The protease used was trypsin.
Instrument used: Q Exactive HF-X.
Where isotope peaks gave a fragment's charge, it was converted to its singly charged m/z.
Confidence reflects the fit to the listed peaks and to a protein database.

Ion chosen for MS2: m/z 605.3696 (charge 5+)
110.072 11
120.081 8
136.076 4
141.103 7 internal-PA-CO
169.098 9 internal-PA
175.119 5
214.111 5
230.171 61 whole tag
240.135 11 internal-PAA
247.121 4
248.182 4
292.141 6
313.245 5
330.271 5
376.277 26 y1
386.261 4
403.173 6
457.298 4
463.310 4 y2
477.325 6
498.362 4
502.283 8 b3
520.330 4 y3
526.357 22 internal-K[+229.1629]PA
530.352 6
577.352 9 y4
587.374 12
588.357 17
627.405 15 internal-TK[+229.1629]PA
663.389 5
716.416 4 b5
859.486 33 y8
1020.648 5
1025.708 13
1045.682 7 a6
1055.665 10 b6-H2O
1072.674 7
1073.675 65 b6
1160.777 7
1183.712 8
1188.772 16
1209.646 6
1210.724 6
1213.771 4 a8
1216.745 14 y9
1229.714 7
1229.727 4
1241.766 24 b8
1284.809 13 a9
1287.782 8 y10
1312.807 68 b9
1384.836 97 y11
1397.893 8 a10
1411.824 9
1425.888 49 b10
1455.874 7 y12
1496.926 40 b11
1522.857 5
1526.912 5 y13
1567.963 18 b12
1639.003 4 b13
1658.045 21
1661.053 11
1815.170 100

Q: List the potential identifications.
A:
1. [+229.1629]-TNGLTK[+229.1629]PAALAAAPAK[+229.1629]PGGAGGSK[+229.1629], 99%

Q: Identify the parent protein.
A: Cullin-4A (CUL4A, Q13619), residues 18 to 41.

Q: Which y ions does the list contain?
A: y1, y2, y3, y4, y8, y9, y10, y11, y12 and y13.

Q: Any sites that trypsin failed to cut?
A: None present.